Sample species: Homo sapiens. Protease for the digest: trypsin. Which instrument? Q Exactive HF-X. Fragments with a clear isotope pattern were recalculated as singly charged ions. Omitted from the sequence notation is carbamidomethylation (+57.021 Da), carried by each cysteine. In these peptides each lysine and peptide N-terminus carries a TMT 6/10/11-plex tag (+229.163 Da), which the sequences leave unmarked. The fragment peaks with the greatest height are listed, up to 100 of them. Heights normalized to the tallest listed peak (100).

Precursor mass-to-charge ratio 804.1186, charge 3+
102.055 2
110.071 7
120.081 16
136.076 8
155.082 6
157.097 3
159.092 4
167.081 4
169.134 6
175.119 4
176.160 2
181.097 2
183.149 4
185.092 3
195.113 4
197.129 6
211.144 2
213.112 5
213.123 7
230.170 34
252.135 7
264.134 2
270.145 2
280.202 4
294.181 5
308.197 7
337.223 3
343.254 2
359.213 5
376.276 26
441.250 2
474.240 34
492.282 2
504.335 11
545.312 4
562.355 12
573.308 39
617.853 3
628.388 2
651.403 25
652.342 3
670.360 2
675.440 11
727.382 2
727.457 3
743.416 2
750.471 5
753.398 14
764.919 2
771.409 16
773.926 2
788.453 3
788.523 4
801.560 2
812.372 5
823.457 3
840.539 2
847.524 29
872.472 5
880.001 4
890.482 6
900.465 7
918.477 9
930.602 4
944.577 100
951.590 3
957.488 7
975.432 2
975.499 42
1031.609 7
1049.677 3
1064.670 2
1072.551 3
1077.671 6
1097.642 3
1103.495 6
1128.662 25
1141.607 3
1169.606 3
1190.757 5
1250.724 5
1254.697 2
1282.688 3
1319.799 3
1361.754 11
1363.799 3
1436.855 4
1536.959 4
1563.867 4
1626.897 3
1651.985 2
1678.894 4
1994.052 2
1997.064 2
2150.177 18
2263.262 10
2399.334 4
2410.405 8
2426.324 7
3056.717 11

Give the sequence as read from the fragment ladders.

A precursor at m/z 804.1186 with charge 3+ means a neutral mass of 2409.334 Da.

y series read C-terminus first; origin at water plus a proton (19.018):
y1 376.276: +357.258 = K(+229.16)
y2 504.335: +128.059 = Q
y3 651.403: +147.068 = F
y4 750.471: +99.068 = V
y5 847.524: +97.053 = P
y6 944.577: +97.053 = P
y7 1031.609: +87.032 = S
y8 1128.662: +97.053 = P
Last y ion to whole peptide (MH+): 1281.68 = a gap that this step does not resolve

b series, N-terminal end first, starting from the mass of a proton (1.007):
b1 359.213: +358.206 = E with the terminal +229.16
b2 474.240: +115.027 = D
b3 573.308: +99.068 = V
b4 670.360: +97.052 = P
b5 771.409: +101.049 = T
b6 918.477: +147.068 = F
b7 975.499: +57.022 = G
b8 1072.551: +97.052 = P
b9 1169.606: +97.055 = P
b10 1282.688: +113.082 = L/I

Match: EDVPTFGPPLPSPPVFQK, calculated mass 2409.335 Da. The mass differences alone cannot distinguish L from I.

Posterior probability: 0.99
Identified fragments: E immonium at 102.055 | F immonium at 120.081 | int GP at 155.082 | int PS-CO at 157.097 | int PS-H2O at 167.081 | int VP-CO at 169.134 | int PL-CO at 183.149 | int PS at 185.092 | int PP at 195.113 | int VP at 197.129 | int PL at 211.144 | whole tag at 230.170 | int GPP at 252.135 | int PPV at 294.181 | int PPL at 308.197 | b1 at 359.213 | y1 at 376.276 | int PPVF at 441.250 | b2 at 474.240 | int PPLPS at 492.282 | y2 at 504.335 | a3 at 545.312 | b3 at 573.308 | y3 at 651.403 | b4 at 670.360 | a5 at 743.416 | y4 at 750.471 | b5-H2O at 753.398 | b5 at 771.409 | y5 at 847.524 | a6 at 890.482 | b6-H2O at 900.465 | b6 at 918.477 | y6 at 944.577 | b7-H2O at 957.488 | b7 at 975.499 | y7 at 1031.609 | b8 at 1072.551 | y8 at 1128.662 | a9 at 1141.607 | b9 at 1169.606 | a10 at 1254.697 | b10 at 1282.688